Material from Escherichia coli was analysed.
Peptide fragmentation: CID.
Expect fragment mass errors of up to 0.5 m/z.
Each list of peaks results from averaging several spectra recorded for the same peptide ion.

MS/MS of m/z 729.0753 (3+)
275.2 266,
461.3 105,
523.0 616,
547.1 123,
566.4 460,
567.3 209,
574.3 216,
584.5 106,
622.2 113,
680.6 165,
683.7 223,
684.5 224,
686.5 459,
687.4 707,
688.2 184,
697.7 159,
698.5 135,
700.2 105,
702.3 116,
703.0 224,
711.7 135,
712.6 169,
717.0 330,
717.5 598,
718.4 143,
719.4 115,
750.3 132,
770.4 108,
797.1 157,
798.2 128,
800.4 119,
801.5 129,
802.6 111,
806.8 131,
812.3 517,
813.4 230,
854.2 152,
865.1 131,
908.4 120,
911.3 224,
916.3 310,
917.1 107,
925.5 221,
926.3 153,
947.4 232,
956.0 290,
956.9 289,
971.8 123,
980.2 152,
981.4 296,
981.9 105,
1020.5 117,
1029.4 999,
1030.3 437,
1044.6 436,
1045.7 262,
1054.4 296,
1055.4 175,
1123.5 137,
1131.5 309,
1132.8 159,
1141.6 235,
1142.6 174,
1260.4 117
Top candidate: KPETGAVELESPFILLADKK (99%)
Modifications: none; Elemental formula: C100H165N23O31; Share of listed intensity explained: 55%; Bond coverage: 12 of 19; Taxon: Escherichia coli; Stretches of unproven order: P2-E3, T4-A6, V7-E8, P12-F13, A17-D18
Peak assignments:
ion	m/z
y2	275.2
y4	461.3
y5	574.3
y6	687.4
y7	800.4
y9	1044.6
y9++	523.0
y10	1131.5
y10++	566.4
y14++	801.5
y17++	916.3
y19++	1029.4
y19+++	686.5
b8	812.3
b9	925.5
b10	1054.4
b11	1141.6
b14++	750.3
b15++	806.8
b18++	956.0
b9-NH3	908.4
b13-H2O++	684.5
b8 isotope	813.4
y9 isotope	1045.7
b10 isotope	1055.4
b11 isotope	1142.6